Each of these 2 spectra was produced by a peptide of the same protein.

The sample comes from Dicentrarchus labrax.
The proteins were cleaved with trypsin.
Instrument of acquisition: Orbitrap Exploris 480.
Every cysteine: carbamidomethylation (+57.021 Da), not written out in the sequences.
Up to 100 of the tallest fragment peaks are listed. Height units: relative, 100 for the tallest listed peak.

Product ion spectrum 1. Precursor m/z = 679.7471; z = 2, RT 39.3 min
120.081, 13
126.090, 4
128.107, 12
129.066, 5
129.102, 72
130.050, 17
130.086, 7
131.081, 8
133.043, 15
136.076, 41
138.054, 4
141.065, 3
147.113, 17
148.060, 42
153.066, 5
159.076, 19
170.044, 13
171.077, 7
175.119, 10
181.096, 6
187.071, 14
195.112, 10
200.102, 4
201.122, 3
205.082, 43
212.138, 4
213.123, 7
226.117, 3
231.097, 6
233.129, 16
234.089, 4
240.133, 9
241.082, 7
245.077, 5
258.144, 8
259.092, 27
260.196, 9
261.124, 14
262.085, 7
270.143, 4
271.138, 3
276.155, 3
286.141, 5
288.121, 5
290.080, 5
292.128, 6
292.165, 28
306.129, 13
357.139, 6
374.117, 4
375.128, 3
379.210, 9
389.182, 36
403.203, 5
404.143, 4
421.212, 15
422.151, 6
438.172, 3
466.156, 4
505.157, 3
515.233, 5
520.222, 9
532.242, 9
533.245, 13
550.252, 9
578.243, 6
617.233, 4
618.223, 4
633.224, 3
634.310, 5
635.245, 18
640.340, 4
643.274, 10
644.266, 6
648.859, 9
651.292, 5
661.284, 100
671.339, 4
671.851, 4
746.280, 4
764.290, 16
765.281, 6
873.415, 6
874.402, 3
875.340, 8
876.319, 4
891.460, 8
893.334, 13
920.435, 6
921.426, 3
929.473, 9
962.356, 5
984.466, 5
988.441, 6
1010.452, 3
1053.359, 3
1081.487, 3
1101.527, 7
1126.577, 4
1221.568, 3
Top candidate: PYQMDEECTGE (high)
Fragment annotation:
130.050: y1-H2O+
133.043: Imm-C(cam)
136.076: Imm-Y
148.060: y1+
187.071: y2-H2O+
205.082: y2+
233.129: a2+
261.124: b2+
288.121: y3-H2O+
306.129: y3+
374.117: internal DEE
389.182: b3+
466.156: y4+
505.157: internal MDEE
520.222: b4+
617.233: b5-H2O+
618.223: b5-NH3+
635.245: b5+
746.280: b6-H2O+
764.290: b6+
876.319: b7-NH3+
893.334: b7+
1053.359: b8+

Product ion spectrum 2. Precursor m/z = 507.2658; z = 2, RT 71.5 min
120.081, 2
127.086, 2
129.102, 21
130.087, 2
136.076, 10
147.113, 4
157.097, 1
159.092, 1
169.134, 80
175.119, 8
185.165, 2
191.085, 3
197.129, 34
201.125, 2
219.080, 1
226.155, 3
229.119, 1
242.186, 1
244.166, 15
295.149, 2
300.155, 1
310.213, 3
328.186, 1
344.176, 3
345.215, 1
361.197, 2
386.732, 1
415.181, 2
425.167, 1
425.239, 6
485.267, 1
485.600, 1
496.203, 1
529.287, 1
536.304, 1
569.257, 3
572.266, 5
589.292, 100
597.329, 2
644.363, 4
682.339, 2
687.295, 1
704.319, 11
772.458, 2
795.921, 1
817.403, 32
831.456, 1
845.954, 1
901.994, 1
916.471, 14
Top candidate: PVLDPMWR (high)
Fragment annotation:
159.092: Imm-W
169.134: a2+
175.119: y1+
197.129: b2+
201.125: internal LD-CO
229.119: internal LD
295.149: y4++
310.213: b3+
328.186: internal VLD
361.197: y2+
415.181: internal PMW
425.239: b4+
572.266: y4-NH3+
589.292: y4+
687.295: y5-NH3+
704.319: y5+
817.403: y6+
916.471: y7+

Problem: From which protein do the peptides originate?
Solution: Biotinidase (A0A8C4ELY3).

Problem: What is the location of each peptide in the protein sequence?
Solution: PVLDPMWR (331-338), PYQMDEECTGE (527-537).

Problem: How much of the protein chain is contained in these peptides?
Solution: Residues covered: 19; residues in the protein: 537; coverage: 4%.